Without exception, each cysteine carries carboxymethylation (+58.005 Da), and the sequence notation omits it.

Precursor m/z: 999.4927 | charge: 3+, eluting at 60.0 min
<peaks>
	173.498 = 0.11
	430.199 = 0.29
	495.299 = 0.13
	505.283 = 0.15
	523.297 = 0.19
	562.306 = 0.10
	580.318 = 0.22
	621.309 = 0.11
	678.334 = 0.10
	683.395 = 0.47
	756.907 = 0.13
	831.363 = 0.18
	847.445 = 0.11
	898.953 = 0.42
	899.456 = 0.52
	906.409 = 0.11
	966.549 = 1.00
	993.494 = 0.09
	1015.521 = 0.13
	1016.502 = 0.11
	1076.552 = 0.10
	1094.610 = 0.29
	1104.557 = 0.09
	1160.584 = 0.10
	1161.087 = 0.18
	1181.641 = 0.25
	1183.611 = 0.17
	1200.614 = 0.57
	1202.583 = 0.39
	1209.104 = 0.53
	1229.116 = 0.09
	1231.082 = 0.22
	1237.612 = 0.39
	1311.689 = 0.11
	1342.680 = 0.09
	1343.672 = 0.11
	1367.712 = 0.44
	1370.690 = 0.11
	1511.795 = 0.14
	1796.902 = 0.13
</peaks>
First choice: no peptide assigned

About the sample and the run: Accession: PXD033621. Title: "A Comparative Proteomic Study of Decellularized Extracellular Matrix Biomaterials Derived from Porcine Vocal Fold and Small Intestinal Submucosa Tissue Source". Species: Sus scrofa. Experimental condition: material: small intestinal submucosa; treatment: decellularized (commercial). The protease used was trypsin. Data were collected on Orbitrap Fusion.